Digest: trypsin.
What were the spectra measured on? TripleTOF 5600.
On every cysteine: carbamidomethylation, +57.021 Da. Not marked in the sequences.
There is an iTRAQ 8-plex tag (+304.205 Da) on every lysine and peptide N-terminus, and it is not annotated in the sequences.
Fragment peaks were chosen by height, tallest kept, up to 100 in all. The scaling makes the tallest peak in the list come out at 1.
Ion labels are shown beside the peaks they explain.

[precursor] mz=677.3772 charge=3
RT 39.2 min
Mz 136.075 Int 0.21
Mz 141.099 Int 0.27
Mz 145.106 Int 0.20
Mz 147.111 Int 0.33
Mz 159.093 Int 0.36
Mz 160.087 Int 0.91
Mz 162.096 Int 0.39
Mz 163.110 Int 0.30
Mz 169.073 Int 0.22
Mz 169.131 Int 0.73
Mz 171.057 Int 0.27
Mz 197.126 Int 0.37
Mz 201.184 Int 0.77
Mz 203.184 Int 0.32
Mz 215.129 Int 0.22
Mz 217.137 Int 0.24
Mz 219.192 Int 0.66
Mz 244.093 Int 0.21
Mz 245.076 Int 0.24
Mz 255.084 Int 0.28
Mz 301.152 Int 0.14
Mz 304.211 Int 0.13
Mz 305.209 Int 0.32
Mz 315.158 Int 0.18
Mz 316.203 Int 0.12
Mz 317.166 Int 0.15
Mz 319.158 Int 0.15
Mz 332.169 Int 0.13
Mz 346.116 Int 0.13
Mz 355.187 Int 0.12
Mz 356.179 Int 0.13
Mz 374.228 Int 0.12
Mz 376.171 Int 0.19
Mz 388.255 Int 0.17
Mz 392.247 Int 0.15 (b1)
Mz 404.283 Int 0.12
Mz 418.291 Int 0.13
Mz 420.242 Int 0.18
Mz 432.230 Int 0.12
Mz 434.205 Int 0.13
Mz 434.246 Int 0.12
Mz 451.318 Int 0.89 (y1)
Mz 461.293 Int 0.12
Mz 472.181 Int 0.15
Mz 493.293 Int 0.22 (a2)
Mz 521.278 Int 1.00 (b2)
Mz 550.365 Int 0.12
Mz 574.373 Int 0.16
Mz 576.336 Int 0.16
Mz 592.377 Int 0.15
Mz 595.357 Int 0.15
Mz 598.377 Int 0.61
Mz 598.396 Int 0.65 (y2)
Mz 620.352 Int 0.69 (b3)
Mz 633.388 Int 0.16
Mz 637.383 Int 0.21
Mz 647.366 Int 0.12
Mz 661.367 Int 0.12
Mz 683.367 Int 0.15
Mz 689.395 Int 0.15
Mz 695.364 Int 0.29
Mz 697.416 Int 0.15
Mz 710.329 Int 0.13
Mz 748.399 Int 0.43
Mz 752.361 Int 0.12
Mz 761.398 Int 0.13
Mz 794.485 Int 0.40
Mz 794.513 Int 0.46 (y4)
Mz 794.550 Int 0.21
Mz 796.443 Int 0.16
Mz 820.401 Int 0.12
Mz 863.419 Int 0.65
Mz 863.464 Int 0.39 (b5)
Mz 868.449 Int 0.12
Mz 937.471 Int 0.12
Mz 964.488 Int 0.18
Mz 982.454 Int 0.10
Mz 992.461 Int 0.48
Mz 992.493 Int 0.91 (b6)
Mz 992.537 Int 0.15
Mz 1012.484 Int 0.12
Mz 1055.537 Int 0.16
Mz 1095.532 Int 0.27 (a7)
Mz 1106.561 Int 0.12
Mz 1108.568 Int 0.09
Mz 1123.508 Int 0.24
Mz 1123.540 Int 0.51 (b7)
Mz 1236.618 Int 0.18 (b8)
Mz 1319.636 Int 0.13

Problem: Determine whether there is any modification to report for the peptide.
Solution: No.

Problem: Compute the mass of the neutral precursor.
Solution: A neutral mass of 2029.110 Da follows from (m/z − 1.00728) × 3.

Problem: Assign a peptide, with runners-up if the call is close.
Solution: {"SEVQDEMLPVFK": "90%"}